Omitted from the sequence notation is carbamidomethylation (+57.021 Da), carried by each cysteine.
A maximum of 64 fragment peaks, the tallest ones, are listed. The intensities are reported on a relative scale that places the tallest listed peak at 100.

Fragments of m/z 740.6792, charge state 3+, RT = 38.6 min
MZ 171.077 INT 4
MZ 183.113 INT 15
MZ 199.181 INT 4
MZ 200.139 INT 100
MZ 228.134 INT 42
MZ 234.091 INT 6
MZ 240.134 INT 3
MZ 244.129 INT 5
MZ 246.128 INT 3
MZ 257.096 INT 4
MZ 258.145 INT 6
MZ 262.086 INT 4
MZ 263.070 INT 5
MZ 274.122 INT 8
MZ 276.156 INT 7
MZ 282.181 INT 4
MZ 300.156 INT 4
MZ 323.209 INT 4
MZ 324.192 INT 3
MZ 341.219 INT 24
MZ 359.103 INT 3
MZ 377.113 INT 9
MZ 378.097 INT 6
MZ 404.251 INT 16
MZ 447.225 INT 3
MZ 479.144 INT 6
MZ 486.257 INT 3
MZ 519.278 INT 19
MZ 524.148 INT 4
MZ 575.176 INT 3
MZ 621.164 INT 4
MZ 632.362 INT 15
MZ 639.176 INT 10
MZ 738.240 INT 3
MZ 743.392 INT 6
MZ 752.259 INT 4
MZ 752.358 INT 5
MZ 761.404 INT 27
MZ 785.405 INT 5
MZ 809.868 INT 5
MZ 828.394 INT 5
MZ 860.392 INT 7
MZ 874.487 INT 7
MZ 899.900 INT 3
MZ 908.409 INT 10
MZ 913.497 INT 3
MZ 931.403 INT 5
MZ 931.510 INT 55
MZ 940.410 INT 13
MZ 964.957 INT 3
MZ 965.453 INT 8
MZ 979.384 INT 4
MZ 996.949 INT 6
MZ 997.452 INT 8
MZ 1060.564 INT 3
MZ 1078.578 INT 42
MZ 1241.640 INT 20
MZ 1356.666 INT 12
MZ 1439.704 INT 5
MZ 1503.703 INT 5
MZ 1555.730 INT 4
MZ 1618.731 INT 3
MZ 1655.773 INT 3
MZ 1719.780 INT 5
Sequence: NLICTDM(ox)DYFGIEIDKEK
Match probability: 0.99
Mods: oxidation on M7
Explained intensity: 88%
Taxon: Flavobacterium johnsoniae
Precursor neutral mass: 2219.016 Da
Peak identities:
a2 200.139
b2 228.134
int(CT-CO) 234.091
int(DK) 244.129
int(IC-CO) 246.128
y2-H2O 258.145
int(CT) 262.086
int(DM(ox)) 263.070
int(IC) 274.122
y2 276.156
int(GIE) 300.156
b3-H2O 323.209
b3-NH3 324.192
b3 341.219
int(CTD-H2O) 359.103
int(CTD) 377.113
int(DM(ox)D) 378.097
y3 404.251
int(FGIE) 447.225
int(TDM(ox)D) 479.144
int(EIDK) 486.257
y4 519.278
int(CTDM(ox)) 524.148
y5 632.362
y6-H2O 743.392
y12^2+ 752.358
y6 761.404
y13^2+ 809.868
y14-CH4SO^2+ 828.394
y14^2+ 860.392
y7 874.487
y15-CH4SO^2+ 908.409
y8-H2O 913.497
y15-H2O^2+ 931.403
y8 931.510
y15^2+ 940.410
y16-CH4SO^2+ 964.957
b8 979.384
y16^2+ 996.949
y16^2+ iso1 997.452
y9-H2O 1060.564
y9 1078.578
y10 1241.640
y11 1356.666
y12-CH4SO 1439.704
y12 1503.703
y13 1618.731
y14-CH4SO 1655.773
y14 1719.780

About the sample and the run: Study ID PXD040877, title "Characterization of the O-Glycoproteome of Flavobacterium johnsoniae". Taxon: Flavobacterium johnsoniae UW101. Experimental condition: strain: UW101; extract: SDS-PAGE gel bands, trypsin digest. Peptides were generated by digestion with trypsin. Measurements were performed with Orbitrap Fusion Lumos as the instrument.